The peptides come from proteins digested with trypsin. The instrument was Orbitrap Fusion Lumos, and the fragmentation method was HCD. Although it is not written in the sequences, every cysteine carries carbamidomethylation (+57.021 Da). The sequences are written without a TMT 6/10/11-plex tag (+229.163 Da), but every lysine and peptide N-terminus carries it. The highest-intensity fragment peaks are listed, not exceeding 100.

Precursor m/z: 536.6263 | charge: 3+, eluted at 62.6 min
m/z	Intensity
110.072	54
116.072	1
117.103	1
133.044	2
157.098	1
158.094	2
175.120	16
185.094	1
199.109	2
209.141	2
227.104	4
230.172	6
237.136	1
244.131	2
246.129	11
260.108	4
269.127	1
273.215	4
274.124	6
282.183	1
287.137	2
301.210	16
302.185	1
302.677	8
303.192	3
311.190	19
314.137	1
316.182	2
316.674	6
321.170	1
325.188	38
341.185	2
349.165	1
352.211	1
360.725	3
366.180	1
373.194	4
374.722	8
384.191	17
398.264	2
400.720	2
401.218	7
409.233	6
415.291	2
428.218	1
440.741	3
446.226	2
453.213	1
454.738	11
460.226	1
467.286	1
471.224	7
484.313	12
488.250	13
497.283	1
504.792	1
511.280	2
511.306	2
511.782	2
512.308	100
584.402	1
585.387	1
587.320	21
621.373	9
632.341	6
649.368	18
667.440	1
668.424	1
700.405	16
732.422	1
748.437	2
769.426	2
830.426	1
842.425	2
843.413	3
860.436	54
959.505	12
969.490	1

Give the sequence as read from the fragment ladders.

In neutral form, the 3+ precursor at m/z 536.6263 has a mass of 1606.857 Da.

y ions, from the C-terminus, starting at water plus a proton (19.018):
y1 175.120: +156.102 = R
y3 401.218: +226.098 = perhaps E + P (order unknown)
y4 488.250: +87.032 = S
y5 587.320: +99.070 = V
y6 700.405: +113.085 = L/I
y7 860.436: +160.031 = C(+57.02)
y8 959.505: +99.069 = V
Gap from the last y ion to MH+: 648.36 = a gap of unknown composition

Start at 1.007 (a proton) and follow the b series from the N-terminus:
b1 301.210: +300.203 = A with the terminal +229.16
b2 398.264: +97.054 = P
b3 512.308: +114.044 = N
b4 649.368: +137.060 = H
b5 748.437: +99.069 = V

Partial sequence: APNHVCLVS[gap 226.098]R. Leu and Ile weigh the same, so both are written L.

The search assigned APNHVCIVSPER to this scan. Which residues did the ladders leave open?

The gap of 226.098 is PE, calculated 226.095.
The peptide's calculated mass is 1606.845 Da.

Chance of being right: 0.99
Explained peaks:
mz,ion
175.120,y1+
401.218,y3+
488.250,y4+
587.320,y5+
700.405,y6+
860.436,y7+
959.505,y8+
301.210,b1+
398.264,b2+
512.308,b3+
649.368,b4+
325.188,b4++
748.437,b5+
374.722,b5++
454.738,b6++
511.280,b7++
158.094,y1-NH3+
287.137,y2-NH3+
384.191,y3-NH3+
471.224,y4-NH3+
842.425,y7-H2O+
843.413,y7-NH3+
632.341,b4-NH3+
316.182,b4-H2O++
316.674,b4-NH3++
446.226,b6-NH3++
273.215,a1+
484.313,a3+
621.373,a4+
157.098,SP-CO internal
185.094,SP internal
199.109,PE-CO internal
209.141,HV-CO internal
227.104,PE internal
237.136,HV internal
246.129,CI-CO internal
260.108,VC internal
274.124,CI internal
314.137,SPE internal
349.165,PNH internal
373.194,VCI internal
460.226,CIVS internal
110.072,immonium H
133.044,immonium C(cam)
230.172,whole tag
511.782,b7++ isotope